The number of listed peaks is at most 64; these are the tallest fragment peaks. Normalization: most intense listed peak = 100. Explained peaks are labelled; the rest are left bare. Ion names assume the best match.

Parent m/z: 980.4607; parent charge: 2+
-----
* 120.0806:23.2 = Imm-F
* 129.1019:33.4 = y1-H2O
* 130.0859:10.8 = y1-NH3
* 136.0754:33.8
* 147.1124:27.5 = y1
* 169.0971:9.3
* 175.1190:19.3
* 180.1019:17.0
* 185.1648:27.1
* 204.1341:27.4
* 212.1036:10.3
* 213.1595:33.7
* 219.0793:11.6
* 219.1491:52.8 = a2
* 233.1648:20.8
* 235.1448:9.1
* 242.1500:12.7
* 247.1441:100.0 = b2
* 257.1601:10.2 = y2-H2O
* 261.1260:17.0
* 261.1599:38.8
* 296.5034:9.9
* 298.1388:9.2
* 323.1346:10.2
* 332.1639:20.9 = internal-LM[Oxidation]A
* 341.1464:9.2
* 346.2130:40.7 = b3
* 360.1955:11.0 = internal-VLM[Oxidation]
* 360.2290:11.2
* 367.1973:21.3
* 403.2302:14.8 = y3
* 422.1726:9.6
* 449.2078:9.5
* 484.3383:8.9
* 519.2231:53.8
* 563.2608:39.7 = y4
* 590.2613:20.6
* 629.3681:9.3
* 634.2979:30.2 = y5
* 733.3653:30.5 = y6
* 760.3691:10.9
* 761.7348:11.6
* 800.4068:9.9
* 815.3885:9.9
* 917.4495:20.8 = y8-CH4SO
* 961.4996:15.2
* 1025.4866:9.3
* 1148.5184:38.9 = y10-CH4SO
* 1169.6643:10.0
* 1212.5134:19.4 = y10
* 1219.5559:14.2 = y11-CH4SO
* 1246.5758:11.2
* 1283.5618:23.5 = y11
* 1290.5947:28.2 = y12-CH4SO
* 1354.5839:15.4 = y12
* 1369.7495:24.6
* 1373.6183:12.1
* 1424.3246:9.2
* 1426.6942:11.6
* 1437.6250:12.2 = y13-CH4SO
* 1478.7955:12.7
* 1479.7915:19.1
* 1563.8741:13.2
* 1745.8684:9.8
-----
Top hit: VFVLM[Oxidation]AAC[Carbamidomethyl]ATM[Oxidation]VAC[Carbamidomethyl]QQK - secure
Chemical formula: C82H138N22O25S4; Calculated monoisotopic mass: 1958.9086 Da; Share of listed intensity explained: 48%; Bonds covered: 10 of 16; Precursor neutral mass: 1958.907 Da; Residues the ladder does not order: V1-F2, L4-M5, C8-M11
Likely also present: LFVYSEAM[Oxidation]NQGLAPC[Carbamidomethyl]DK/2 at m/z 979.95, with b2 261.1599, b3 360.2290, y3 422.1726, y4 519.2231, y5 590.2613, y7 760.3691

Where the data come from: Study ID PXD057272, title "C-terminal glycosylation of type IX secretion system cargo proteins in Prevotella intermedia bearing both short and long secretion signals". Sample source (organism): Prevotella intermedia ATCC 25611 = DSM 20706. Conditions of this sample: strain: ATCC 25611; medium: brain-heart infusion and tryptic soy broth with hemin, vitamin K and cysteine; time: 24 h growth. Enzyme: trypsin. Instrument: Orbitrap Fusion Lumos.